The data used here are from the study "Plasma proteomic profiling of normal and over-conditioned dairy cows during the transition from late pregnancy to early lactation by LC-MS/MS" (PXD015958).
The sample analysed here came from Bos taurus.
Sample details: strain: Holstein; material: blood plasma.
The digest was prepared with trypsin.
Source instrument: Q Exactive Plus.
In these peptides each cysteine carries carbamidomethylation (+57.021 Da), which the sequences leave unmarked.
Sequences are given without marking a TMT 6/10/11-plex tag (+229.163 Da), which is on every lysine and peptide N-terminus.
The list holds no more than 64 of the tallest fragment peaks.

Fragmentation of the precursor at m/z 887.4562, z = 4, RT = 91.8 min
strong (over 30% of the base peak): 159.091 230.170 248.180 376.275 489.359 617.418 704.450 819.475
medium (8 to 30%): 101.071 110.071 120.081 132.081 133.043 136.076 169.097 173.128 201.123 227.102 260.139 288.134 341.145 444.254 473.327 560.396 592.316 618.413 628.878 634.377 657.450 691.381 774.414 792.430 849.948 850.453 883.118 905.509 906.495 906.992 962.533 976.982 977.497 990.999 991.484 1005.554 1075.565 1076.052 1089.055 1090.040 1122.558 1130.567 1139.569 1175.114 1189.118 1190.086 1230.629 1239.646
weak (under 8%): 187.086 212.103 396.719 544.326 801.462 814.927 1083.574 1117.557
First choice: SSSTVTLGCLVSSYM[+15.9949]PEPVTVTWN[+0.9840]SGALK - toss-up; else SSSTVTLGCLVSSYMP[+15.9949]EPVTVTWN[+0.9840]SGALK - long shot; else SSSTVTLGCLVSSYMPEP[+15.9949]VTVTWN[+0.9840]SGALK - long shot
These differ only in where the modification sits.
Observed mass: 3545.796 Da
Marked peaks (top candidate):
376.275 y1
489.359 y2
560.396 y3
617.418 y4
704.450 y5
819.475 y6
1005.554 y7
592.316 b4
691.381 b5
792.430 b6
905.509 b7
962.533 b8
1122.558 b9
801.462 y6-18
774.414 b6-18
173.128 int(TV-28)
201.123 int(TV)
227.102 int(PE)
260.139 int(TW-28)
288.134 int(TW)
133.043 imm(C(cam))
136.076 imm(Y)
159.091 imm(W)
230.170 cleaved tag